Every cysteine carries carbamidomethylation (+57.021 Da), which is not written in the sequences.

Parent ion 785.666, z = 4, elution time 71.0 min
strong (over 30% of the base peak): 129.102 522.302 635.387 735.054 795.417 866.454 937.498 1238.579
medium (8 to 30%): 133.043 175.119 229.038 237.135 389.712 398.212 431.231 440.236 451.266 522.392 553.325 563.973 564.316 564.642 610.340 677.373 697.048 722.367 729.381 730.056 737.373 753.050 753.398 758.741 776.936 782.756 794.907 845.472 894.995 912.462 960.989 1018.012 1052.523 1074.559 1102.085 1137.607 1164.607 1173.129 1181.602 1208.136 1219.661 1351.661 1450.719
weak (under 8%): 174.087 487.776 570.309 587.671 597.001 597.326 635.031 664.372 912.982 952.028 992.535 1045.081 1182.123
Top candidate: NSKPIHTTILNPHVHVIGEDAACIAYIR (0.99)
PTMs: only the fixed ones; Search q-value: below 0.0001; Order taken from the database: N1-H6, H13-V14, G18-E19, Y26-I27
Ion assignments: 175.119 -> y1, 451.266 -> y3, 522.302 -> y4, 635.387 -> y5, 795.417 -> y6, 398.212 -> y6++, 866.454 -> y7, 937.498 -> y8, 1052.523 -> y9, 1238.579 -> y11, 1351.661 -> y12, 1450.719 -> y13, 912.462 -> y16++, 960.989 -> y17++, 1018.012 -> y18++, 1074.559 -> y19++, 1181.602 -> y21++, 677.373 -> b6, 389.712 -> b7++, 440.236 -> b8++, 992.535 -> b9, 553.325 -> b10++, 1219.661 -> b11, 610.340 -> b11++, 776.936 -> b14++, 845.472 -> b15++, 563.973 -> b15+++, 894.995 -> b16++, 597.001 -> b16+++, 1102.085 -> b20++, 735.054 -> b20+++, 1137.607 -> b21++, 758.741 -> b21+++, 1173.129 -> b22++, 431.231 -> b8-H2O++, 487.776 -> b9-H2O++, 1164.607 -> b22-NH3++, 174.087 -> a2, 237.135 -> internal HV, 133.043 -> imm(C(cam))

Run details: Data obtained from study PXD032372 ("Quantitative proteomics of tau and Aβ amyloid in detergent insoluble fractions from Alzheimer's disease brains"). Biological source: Homo sapiens. Sample conditions: material: frontal cortex; clinical group: Alzheimer's disease. Peptides were produced with trypsin as the protease. The measurements used Orbitrap Eclipse as the mass spectrometer and HCD for fragmentation.